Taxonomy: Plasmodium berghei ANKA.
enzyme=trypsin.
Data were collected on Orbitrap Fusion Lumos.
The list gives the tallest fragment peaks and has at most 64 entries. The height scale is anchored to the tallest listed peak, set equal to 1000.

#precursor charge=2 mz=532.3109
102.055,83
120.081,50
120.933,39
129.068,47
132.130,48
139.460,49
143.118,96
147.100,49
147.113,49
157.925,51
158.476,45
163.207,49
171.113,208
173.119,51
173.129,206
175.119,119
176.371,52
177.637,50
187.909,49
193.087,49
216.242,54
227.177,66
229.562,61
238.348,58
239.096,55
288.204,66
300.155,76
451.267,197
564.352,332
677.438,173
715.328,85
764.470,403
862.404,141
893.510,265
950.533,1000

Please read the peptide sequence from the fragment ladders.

A precursor at m/z 532.3109 with charge 2+ means a neutral mass of 1062.607 Da.

y ions, from the C-terminus, starting at water plus a proton (19.018):
y1 175.119: +156.101 = R
y2 288.204: +113.085 = L/I
y3 451.267: +163.063 = Y
y4 564.352: +113.085 = L/I
y5 677.438: +113.086 = L/I
y6 764.470: +87.032 = S
y7 893.510: +129.040 = E
y8 950.533: +57.023 = G
MH+ exceeds the last y ion by 113.08, corresponding to L/I

Take a proton (1.007) as the start and read the b series from the N-terminus:
b2 171.113: +170.106 = a gap consistent with A + V, or G + L/I
b3 300.155: +129.042 = E

The sequence assigned to this spectrum is IGESLLYLR, and its computed mass is 1062.607 Da. These steps cannot tell L from I.

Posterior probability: 99%
Peak labels: 102.055 is imm(E); 143.118 is a2; 171.113 is b2; 175.119 is y1; 227.177 is int(LL); 288.204 is y2; 300.155 is b3; 451.267 is y3; 564.352 is y4; 677.438 is y5; 764.470 is y6; 893.510 is y7; 950.533 is y8